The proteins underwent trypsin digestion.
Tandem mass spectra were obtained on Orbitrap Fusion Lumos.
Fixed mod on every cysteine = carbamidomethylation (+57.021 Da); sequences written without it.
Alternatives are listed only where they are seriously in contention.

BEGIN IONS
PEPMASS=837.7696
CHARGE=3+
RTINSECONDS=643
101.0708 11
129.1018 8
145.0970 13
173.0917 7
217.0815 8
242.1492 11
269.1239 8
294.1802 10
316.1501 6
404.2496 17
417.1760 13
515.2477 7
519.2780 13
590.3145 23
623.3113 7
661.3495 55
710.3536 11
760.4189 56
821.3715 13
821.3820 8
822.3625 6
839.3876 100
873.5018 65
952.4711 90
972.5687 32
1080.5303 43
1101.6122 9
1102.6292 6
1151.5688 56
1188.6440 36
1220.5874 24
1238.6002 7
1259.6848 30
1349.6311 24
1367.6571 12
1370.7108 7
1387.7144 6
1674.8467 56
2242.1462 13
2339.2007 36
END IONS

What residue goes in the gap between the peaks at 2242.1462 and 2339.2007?
Gap 97.0545: proline (P), residue mass 97.0528.

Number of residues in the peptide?
Number of residues: 24.

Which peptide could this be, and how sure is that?
TAPPVTNNSEIQASEVLVAADKEK, very strong, 99%

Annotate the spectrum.
404.2496  y3
519.2780  y4
590.3145  y5
661.3495  y6
760.4189  y7
873.5018  y8
972.5687  y9
1101.6122  y10
1188.6440  y11
1259.6848  y12
2242.1462  y21
2339.2007  y22
173.0917  b2
129.1018  y1-18
1370.7108  y13-17
145.0970  a2
242.1492  a3
217.0815  internal SE
294.1802  internal PPV
316.1501  internal SEV
623.3113  internal PPVTNN
101.0708  imm Q

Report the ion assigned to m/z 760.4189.
The peak at m/z 760.4189 is assigned to y7, which represents the last 7 residues (VAADKEK), charge 1+.